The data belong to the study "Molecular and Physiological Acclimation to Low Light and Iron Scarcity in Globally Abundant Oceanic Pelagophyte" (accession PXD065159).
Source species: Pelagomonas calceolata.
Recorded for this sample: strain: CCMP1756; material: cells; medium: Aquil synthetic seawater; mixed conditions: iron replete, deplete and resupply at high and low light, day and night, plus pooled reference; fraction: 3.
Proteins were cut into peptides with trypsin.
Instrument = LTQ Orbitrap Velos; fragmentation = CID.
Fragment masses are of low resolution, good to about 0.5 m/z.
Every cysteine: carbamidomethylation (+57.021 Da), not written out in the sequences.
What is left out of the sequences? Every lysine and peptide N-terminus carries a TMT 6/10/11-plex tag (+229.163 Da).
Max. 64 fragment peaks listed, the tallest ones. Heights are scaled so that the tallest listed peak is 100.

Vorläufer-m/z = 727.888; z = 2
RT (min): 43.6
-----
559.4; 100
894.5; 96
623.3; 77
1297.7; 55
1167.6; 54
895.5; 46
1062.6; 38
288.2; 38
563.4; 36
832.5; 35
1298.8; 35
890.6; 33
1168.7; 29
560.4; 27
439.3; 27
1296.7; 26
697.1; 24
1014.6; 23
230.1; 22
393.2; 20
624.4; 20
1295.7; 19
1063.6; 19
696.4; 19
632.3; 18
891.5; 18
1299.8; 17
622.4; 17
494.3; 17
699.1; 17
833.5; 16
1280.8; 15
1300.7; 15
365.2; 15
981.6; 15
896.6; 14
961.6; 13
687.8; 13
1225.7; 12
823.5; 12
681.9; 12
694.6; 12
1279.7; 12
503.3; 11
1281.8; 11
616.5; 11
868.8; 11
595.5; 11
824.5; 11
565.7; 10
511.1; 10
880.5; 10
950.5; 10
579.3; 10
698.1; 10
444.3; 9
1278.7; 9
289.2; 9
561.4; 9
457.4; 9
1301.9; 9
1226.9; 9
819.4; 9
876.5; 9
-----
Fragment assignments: b3 623.3; b9 1167.6; y10 1062.6; y2 288.2; y8 832.5; b9 iso1 1168.7; b1 393.2; b3 iso1 624.4; y10 iso1 1063.6; y6 632.3; b2 494.3; y8 iso1 833.5; b10 1280.8; a1 365.2; b7 981.6; y9 961.6; b5 823.5; b10 iso1 1281.8; b6 880.5
Candidate: YTEVTGTGELR
Chance of being right: 0.99
Modified residues: only the fixed ones
Chemical formula: C60[13C]4H104N15[15N]O22
Theoretical neutral mass: 1453.7616 Da
Intensity explained: 34%
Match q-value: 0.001
Observed mass: 1453.761 Da